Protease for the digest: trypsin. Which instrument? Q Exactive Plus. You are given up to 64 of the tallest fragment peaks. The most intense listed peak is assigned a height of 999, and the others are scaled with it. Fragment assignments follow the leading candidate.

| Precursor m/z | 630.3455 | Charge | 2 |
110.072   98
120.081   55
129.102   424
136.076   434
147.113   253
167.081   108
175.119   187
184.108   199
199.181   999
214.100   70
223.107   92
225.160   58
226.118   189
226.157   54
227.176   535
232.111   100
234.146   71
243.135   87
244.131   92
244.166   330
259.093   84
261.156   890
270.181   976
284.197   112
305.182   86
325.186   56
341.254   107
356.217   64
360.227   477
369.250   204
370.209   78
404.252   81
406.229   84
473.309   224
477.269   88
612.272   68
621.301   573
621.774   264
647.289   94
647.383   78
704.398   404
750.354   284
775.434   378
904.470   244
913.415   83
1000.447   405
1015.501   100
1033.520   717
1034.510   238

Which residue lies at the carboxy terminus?
Lysine [K].

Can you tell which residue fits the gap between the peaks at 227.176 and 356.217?
They sit 129.041 apart, and that matches glutamate (E) (residue mass 129.043).

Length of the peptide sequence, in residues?
13 amino acid residues.

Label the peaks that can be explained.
[(147.113, "y(1)+ +K"), (305.182, "y(3)+ +TG"), (406.229, "y(4)+ +T"), (477.269, "y(5)+ +A"), (704.398, "y(8)+ +GGL"), (775.434, "y(9)+ +A"), (904.470, "y(10)+ +E"), (1033.520, "y(11)+ +E"), (227.176, "b(2)+ +II"), (356.217, "b(3)+ +E"), (129.102, "y(1)-H2O+"), (1015.501, "y(11)-H2O+"), (199.181, "a(2)+")]

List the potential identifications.
IIEEAGGLATTGK (high)

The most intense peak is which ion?
The m/z 199.181 peak is a(2)+, meaning the first 2 residues (II), charge 1+, minus CO.

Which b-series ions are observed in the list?
b2 and b3.